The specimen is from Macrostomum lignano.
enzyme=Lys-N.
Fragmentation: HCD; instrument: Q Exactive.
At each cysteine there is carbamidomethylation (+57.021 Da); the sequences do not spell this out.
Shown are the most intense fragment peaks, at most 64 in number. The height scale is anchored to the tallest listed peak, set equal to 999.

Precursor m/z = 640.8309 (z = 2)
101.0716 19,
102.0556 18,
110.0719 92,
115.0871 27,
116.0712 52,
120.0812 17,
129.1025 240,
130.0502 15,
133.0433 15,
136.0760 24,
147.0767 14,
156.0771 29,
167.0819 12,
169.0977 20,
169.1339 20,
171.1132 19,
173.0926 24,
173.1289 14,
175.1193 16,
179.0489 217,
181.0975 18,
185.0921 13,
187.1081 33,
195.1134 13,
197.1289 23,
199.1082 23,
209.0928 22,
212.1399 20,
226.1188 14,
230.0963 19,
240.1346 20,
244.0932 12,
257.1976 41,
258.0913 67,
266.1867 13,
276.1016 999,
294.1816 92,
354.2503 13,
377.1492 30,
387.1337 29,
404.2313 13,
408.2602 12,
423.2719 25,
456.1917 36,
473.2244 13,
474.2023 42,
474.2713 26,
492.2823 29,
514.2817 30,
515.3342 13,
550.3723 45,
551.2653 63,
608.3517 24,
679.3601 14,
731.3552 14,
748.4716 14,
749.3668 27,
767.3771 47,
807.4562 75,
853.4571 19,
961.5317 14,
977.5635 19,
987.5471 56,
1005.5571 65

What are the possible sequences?
KKPCPPVPTPC (0.99)

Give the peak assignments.
276.10 (y2), 179.05 (y1), 294.18 (internal-PPV), 807.46 (b7), 258.09 (y2-18), 1005.56 (b9), 551.27 (internal-PCPPV), 987.55 (b9-18), 767.38 (y7), 474.20 (y4), 257.20 (b2), 456.19 (y4-18), 377.15 (y3), 514.28 (b4), 492.28 (internal-PPVPT), 749.37 (y7-18), 197.13 (internal-PV), 199.11 (internal-PT), 169.13 (internal-PV-28), 171.11 (internal-PT-28), 977.56 (a9), 181.10 (internal-PT-18), 133.04 (C(cam) immonium), 354.25 (b3), 404.23 (b7(2+)), 195.11 (internal-PP)